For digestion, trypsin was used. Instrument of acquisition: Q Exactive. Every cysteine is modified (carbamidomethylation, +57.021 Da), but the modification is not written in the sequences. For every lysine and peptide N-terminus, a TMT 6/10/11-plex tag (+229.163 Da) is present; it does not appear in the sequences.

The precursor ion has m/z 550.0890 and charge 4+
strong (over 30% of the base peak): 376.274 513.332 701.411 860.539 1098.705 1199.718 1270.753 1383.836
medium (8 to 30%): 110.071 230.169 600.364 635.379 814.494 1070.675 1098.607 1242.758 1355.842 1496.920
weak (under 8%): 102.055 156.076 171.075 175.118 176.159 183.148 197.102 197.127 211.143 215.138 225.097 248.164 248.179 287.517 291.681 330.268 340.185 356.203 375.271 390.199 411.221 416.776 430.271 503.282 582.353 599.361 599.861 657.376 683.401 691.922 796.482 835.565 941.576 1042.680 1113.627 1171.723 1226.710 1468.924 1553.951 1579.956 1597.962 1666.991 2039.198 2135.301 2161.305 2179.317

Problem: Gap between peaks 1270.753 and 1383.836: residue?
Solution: The gap amounts to 113.083; the matching residue is leucine or isoleucine (L/I) at residue mass 113.084.

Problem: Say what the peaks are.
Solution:
376.274	y1 +K
513.332	y2 +H
600.364	y3 +S
701.411	y4 +T
814.494	y5 +L
390.199	b1 +C
503.282	b2 +I
860.539	b3 +K
1070.675	b5 +PL
1199.718	b6 +E
1270.753	b7 +A
1383.836	b8 +L
1496.920	b9 +L
1597.962	b10 +T
582.353	y3-H2O
291.681	y3-H2O^2
683.401	y4-H2O
796.482	y5-H2O
1579.956	b10-H2O
1666.991	b11-H2O
1042.680	a5
1171.723	a6
1242.758	a7
1355.842	a8
1468.924	a9
183.148	int. PL-CO
197.102	int. SH-CO
197.127	int. LT-H2O
211.143	int. PL
215.138	int. LT
225.097	int. SH
340.185	int. PLE
411.221	int. PLEA
102.055	E immonium
110.071	H immonium
230.169	whole tag

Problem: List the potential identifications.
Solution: CIKPLEALLTSHK (prob. 0.99)

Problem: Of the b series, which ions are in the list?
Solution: b1, b2, b3, b5, b6, b7, b8, b9 and b10.

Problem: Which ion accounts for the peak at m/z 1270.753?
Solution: m/z 1270.753 is identified as b7, representing the first 7 residues (CIKPLEA), charge 1+.